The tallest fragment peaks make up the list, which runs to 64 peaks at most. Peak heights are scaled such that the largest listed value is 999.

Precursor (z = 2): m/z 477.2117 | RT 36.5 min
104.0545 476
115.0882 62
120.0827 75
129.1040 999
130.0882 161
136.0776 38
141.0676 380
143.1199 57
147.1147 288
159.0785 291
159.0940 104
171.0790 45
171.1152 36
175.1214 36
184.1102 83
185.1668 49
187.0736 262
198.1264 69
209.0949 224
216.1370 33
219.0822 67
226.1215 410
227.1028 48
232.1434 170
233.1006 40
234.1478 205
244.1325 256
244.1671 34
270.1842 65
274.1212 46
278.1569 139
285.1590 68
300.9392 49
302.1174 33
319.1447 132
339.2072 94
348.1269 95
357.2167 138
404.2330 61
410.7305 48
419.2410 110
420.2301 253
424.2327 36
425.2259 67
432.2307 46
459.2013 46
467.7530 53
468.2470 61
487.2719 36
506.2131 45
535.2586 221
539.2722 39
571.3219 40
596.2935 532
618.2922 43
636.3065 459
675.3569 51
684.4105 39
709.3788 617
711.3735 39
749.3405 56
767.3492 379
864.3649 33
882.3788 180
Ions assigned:
mz,ion
147.1147,y1 +K
234.1478,y2 +S
420.2301,y3 +W
535.2586,y4 +D
636.3065,y5 +T
767.3492,y6 +M
882.3788,y7 +D
187.0736,b2 +AD
129.1040,y1-H2O
130.0882,y1-NH3
216.1370,y2-H2O
618.2922,y5-H2O
749.3405,y6-H2O
864.3649,y7-H2O
159.0785,a2
348.1269,int(DMT)
104.0545,imm M
159.0940,imm W
Top candidate: ADMTDWSK
Confidence in the match: confident, 99%
Elemental formula: C40H60N10O15S | Cleavages seen: 7 of 7 | Protein match: CTP synthase (pyrG, A0AB35G1U6) | Location: 276-283 | Order not fixed by the main ion series: none
Likely interfering peptide: DKIGNFMK/2 at m/z 476.76, with b2 244.1325, y2 278.1569, b3 357.2167, y3 425.2259, y4 539.2722, y5 596.2935, b6 675.3569, y6 709.3788

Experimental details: Recorded for this sample: material: bacterial cells; medium: meat simulation medium; time: exponential growth phase. Enzyme: trypsin. Recorded with HCD fragmentation (instrument: Q Exactive HF-X).